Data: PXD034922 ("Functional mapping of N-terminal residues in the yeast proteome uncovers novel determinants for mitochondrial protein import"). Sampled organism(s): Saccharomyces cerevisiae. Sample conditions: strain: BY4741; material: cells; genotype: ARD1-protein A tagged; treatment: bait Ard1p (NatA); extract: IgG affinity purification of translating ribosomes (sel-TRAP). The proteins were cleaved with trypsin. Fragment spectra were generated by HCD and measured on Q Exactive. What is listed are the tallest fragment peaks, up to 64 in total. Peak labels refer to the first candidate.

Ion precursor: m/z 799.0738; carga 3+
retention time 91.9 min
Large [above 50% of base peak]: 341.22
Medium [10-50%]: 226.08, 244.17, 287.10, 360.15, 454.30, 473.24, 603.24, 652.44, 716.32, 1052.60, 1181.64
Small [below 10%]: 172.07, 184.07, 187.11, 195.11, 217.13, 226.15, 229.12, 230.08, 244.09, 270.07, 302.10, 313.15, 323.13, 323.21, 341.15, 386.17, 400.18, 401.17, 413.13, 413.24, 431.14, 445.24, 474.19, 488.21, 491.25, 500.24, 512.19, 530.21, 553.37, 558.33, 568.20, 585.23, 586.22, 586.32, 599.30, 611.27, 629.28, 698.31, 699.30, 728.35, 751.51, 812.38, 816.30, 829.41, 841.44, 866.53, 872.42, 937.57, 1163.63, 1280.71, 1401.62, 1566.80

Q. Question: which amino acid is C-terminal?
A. It is lysine (K).

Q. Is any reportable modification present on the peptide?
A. Yes, this peptide carries acetylation on the N-terminus.

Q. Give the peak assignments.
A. {"y_2": 244.17, "y_3": 341.22, "y_4": 454.30, "y_5": 553.37, "y_6": 652.44, "y_7": 751.51, "y_8": 866.53, "y_9": 937.57, "y_10": 1052.60, "y_11": 1181.64, "y_12": 1280.71, "y_15": 1566.80, "b_2": 244.09, "b_3": 341.15, "b_4": 488.21, "b_5": 603.24, "b_6": 716.32, "b_7": 829.41, "y_2-H2O": 226.15, "y_3-H2O": 323.21, "y_11-H2O": 1163.63, "b_2-H2O": 226.08, "b_3-H2O": 323.13, "b_5-H2O": 585.23, "b_5-NH3": 586.22, "b_6-H2O": 698.31, "b_6-NH3": 699.30, "b_7-NH3": 812.38, "a_3": 313.15, "internal GN": 172.07, "internal PP": 195.11, "internal DL": 229.12, "internal ND": 230.08, "internal GND": 287.10, "internal DAD": 302.10, "internal PFD": 360.15, "internal GNDV": 386.17, "internal LGND": 400.18, "internal DADV": 401.17, "internal DVVV": 413.24, "internal EDAD": 431.14, "internal PFDL": 473.24, "internal PFDLL": 586.32}

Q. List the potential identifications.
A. {"(ac)-SNPFDLLGNDVEDADVVVLPPK": "almost certain, 99%"}

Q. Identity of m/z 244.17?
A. Peak m/z 244.17 -> y_2: the last 2 residues (PK), charge 1+.

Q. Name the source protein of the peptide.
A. Suppressor protein STM1 (STM1, P39015), residues 2 to 23.